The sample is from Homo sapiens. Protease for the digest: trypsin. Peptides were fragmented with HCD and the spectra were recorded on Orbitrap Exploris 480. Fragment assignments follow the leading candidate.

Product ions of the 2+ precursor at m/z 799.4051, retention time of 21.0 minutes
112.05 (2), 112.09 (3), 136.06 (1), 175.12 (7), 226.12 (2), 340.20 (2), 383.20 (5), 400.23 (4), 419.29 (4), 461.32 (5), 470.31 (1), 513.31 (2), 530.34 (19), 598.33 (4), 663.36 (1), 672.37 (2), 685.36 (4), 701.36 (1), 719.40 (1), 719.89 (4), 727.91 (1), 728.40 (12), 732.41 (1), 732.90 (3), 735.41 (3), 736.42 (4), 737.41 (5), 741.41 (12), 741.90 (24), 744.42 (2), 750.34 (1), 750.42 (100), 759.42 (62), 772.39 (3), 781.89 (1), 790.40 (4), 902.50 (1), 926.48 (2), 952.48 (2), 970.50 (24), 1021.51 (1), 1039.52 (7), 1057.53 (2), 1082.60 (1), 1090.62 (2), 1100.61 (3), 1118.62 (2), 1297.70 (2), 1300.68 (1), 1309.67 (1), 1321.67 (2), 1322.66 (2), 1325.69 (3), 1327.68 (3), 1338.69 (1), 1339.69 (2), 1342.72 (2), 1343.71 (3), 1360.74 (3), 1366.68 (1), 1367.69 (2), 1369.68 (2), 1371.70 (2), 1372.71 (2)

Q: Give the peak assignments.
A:
mz,ion
175.12,y1
400.23,y3
598.33,y5
685.36,y6
772.39,y7
970.50,y9
461.32,b1
383.20,y3-NH3
952.48,y9-H2O
1039.52,y10-H3PO4
530.34,b2-H3PO4
902.50,b6-H3PO4
1100.61,b8-H3PO4
663.36,b10-H3PO4²⁺
750.42,precursor-H3PO4²⁺
790.40,precursor-H2O²⁺
226.12,int. PQ
112.09,immonium R-NH3

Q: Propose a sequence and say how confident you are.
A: (+304.21)-RS(+79.97)PTSSPTPQR
Conf.: 99%